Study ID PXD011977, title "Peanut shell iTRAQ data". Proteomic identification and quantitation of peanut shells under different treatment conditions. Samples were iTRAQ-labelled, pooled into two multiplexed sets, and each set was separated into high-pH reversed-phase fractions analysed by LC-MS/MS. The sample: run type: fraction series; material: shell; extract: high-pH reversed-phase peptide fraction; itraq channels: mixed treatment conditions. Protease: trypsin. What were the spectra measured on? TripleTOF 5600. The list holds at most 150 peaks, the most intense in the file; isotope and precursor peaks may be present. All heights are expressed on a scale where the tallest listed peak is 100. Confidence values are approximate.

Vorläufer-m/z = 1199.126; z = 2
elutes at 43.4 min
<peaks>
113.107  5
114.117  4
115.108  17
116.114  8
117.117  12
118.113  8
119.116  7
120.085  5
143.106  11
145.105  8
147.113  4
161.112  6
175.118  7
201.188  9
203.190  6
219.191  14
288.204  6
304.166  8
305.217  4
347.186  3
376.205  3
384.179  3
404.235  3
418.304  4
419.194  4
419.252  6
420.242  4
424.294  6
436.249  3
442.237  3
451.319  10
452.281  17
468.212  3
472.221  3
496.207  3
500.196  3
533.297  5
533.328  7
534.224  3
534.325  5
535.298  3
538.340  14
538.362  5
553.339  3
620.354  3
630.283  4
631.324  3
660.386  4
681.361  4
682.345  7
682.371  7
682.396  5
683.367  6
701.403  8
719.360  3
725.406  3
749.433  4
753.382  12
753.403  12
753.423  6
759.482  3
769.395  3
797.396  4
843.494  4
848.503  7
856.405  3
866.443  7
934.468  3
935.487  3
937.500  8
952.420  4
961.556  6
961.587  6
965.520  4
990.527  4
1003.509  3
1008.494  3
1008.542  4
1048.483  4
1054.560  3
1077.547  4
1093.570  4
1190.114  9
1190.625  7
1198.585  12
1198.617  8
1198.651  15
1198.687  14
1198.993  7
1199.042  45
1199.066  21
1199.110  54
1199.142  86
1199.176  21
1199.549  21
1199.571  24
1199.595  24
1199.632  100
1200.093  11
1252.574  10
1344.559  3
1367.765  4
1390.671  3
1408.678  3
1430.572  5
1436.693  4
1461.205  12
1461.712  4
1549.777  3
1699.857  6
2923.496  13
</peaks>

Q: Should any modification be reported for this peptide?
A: Yes (an iTRAQ 8-plex tag on the N-terminus and an iTRAQ 8-plex tag on K16).

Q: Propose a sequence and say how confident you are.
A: [iTRAQ8plex]-FTEAPSAEDLALFYSK[iTRAQ8plex]
Chance of being right: 99%
Lower-ranked matches: nothing close

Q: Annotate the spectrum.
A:
113.107	reporter
114.117	reporter
115.108	reporter
116.114	reporter
117.117	reporter
118.113	reporter
119.116	reporter
424.294	a1
451.319	y1
452.281	b1
500.196	internal PSAED
538.340	y2
553.339	b2
682.371	b3
701.403	y3
725.406	a4
753.403	b4
937.500	b6
961.556	y5
990.527	b7-H2O
1008.542	b7
1190.114	precursor-H2O++
1190.625	precursor-H2O++ isotope
1199.142	precursor++
1252.574	b9
1436.693	b11
1549.777	b12

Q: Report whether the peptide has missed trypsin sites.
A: Missed cleavages: none.

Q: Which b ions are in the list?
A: b1, b2, b3, b4, b6, b7, b9, b11 and b12.

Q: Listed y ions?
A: y1, y2, y3 and y5.

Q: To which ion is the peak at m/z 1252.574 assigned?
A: Ion: b9. m/z: 1252.574. Corresponds to the first 9 residues (FTEAPSAED), charge 1+.